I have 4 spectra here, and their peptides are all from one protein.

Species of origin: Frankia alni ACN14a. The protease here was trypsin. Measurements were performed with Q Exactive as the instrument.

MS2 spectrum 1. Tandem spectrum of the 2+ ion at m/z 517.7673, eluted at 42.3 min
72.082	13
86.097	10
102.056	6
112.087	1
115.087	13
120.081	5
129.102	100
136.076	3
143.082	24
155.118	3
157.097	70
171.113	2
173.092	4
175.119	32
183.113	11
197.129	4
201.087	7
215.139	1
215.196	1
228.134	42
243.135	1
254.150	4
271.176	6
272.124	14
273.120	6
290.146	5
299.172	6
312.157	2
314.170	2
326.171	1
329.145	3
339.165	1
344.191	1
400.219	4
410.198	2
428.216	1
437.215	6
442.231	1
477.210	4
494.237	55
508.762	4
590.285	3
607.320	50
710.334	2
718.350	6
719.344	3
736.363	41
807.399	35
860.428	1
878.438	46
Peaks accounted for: 175.119: y(1)+, 290.146: y(2)+, 437.215: y(3)+, 494.237: y(4)+, 607.320: y(5)+, 736.363: y(6)+, 807.399: y(7)+, 878.438: y(8)+, 157.097: b(2)+, 228.134: b(3)+, 299.172: b(4)+, 428.216: b(5)+, 273.120: y(2)-NH3+, 477.210: y(4)-NH3+, 718.350: y(6)-H2O+, 129.102: a(2)+, 271.176: a(4)+, 400.219: a(5)+, 508.762: precursor-H2O++, 115.087: internal AA-CO, 143.082: internal AA, 171.113: internal VA, 173.092: internal AE-CO, 201.087: internal AE, 215.139: internal EL-CO, 243.135: internal EL, 272.124: internal AAE, 314.170: internal AEL, 72.082: immonium V, 86.097: immonium L/I, 102.056: immonium E, 112.087: immonium R-NH3, 120.081: immonium F
What it could be:
- GVAAELGFDR | 99%

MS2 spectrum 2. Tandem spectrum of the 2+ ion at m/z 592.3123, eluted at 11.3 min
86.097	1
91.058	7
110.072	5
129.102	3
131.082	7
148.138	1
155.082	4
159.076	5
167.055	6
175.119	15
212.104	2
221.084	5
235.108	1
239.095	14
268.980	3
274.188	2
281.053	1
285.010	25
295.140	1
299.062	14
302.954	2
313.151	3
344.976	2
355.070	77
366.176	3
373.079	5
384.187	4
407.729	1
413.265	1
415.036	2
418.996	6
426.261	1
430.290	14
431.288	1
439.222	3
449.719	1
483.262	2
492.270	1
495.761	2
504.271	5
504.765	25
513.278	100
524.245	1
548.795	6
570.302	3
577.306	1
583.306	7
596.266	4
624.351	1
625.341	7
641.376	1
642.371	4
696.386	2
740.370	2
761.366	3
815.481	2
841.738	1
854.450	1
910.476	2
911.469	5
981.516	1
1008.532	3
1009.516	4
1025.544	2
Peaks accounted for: 175.119: y(1)+, 274.188: y(2)+, 430.290: y(3)+, 642.371: y(5)+, 407.729: y(7)++, 1025.544: y(10)+, 513.278: y(10)++, 548.795: y(11)++, 159.076: b(2)+, 313.151: b(4)+, 1009.516: b(11)+, 413.265: y(3)-NH3+, 624.351: y(5)-H2O+, 625.341: y(5)-NH3+, 696.386: y(6)-NH3+, 854.450: y(8)-NH3+, 910.476: y(9)-H2O+, 911.469: y(9)-NH3+, 1008.532: y(10)-NH3+, 504.271: y(10)-H2O++, 504.765: y(10)-NH3++, 295.140: b(4)-H2O+, 524.245: b(7)-H2O+, 131.082: a(2)+, 981.516: a(11)+, 583.306: precursor-H2O++, 155.082: internal PG, 212.104: internal PGG, 384.187: internal PGGTA
What it could be:
- SAPGGTAPDRVR | 99%

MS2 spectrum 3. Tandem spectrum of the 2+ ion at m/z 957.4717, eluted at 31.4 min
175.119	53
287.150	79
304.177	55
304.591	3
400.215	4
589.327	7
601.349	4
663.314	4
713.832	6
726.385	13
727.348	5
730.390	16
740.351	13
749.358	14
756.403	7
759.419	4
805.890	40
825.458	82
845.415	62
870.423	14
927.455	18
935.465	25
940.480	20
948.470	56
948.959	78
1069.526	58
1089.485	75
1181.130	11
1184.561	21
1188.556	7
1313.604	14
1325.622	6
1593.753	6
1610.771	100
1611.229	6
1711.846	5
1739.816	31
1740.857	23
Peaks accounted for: 175.119: y(1)+, 589.327: y(5)+, 726.385: y(6)+, 825.458: y(7)+, 940.480: y(8)+, 1069.526: y(9)+, 1184.561: y(10)+, 1313.604: y(11)+, 304.177: b(2)+, 601.349: b(5)+, 730.390: b(6)+, 845.415: b(7)+, 1089.485: b(9)+, 1188.556: b(10)+, 1325.622: b(11)+, 663.314: b(11)++, 713.832: b(12)++, 749.358: b(13)++, 1610.771: b(14)+, 805.890: b(14)++, 1739.816: b(15)+, 870.423: b(15)++, 400.215: y(3)-NH3+, 287.150: b(2)-NH3+, 740.351: b(13)-H2O++, 1593.753: b(14)-NH3+, 948.470: precursor-H2O++, 948.959: precursor-NH3++
What it could be:
- FRPTVEDEDVHTALER | 99%

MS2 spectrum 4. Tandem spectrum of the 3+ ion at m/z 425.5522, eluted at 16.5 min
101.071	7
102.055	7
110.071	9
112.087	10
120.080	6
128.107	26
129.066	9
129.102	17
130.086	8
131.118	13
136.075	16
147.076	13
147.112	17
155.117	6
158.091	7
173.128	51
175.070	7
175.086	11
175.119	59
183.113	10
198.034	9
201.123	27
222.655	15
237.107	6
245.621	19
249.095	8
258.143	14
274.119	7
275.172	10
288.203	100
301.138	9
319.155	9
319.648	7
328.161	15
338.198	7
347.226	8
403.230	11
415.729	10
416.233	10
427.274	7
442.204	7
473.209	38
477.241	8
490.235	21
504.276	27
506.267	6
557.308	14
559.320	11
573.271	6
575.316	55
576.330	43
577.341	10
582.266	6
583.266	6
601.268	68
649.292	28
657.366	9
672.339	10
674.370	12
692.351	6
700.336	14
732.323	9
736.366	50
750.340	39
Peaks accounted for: 175.119: y(1)+, 288.203: y(2)+, 403.230: y(3)+, 504.276: y(4)+, 575.316: y(5)+, 473.209: b(4)+, 237.107: b(4)++, 601.268: b(5)+, 301.138: b(5)++, 700.336: b(6)+, 158.091: y(1)-NH3+, 557.308: y(5)-H2O+, 573.271: a(5)+, 672.339: a(6)+, 101.071: immonium Q, 112.087: immonium R-NH3
What it could be:
- SRNDQVATDLR | 99%

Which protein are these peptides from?
Argininosuccinate lyase (argH, Q0RFB3).

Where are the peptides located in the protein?
FRPTVEDEDVHTALER (114-129), SRNDQVATDLR (147-157), GVAAELGFDR (250-259), SAPGGTAPDRVR (474-485).

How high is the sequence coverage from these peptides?
Covered residues: 49/504 (10%).